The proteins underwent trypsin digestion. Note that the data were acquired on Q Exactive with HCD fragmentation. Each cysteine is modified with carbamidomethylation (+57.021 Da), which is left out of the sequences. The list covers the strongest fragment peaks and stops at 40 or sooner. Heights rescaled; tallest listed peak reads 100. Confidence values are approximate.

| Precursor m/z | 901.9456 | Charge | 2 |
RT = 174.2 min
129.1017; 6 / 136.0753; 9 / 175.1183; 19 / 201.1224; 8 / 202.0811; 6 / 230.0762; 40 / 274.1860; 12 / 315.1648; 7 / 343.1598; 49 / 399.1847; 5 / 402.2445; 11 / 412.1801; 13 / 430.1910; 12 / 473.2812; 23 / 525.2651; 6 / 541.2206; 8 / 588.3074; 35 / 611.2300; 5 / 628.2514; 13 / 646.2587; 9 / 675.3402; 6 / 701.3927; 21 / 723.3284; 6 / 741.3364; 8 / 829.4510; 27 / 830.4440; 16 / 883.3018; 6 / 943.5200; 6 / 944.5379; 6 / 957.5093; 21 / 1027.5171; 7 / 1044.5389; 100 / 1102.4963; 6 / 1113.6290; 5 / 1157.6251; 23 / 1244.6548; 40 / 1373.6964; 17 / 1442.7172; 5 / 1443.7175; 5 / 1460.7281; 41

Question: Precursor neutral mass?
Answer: 1801.877 Da; that is (m/z − 1.00728) times 2.

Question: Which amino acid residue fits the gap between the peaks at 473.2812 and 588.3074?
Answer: They sit 115.0262 apart, and that matches aspartate (D) (residue mass 115.0269).

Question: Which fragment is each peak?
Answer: y1 +R at 175.1183; y2 +V at 274.1860; y3 +Q at 402.2445; y4 +A at 473.2812; y5 +D at 588.3074; y6 +I at 701.3927; y7 +Q at 829.4510; y8 +Q at 957.5093; y9 +S at 1044.5389; y10 +I at 1157.6251; y11 +S at 1244.6548; y12 +E at 1373.6964; y13 +S at 1460.7281; b2 +ND at 230.0762; b3 +I at 343.1598; b4 +S at 430.1910; b6 +ES at 646.2587; b10 at 1102.4963; y9-17 at 1027.5171; y13-18 at 1442.7172; b4-18 at 412.1801; b5-18 at 541.2206; b6-18 at 628.2514; b7-18 at 741.3364; a2 at 202.0811; a3 at 315.1648; int. IS at 201.1224; y13-18+i at 1443.7175

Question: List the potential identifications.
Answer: NDISESISQQIDAQVR
Posterior probability: 99%

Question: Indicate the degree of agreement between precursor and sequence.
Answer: Calculated m/z 901.9476 implies an error of -2.2 ppm.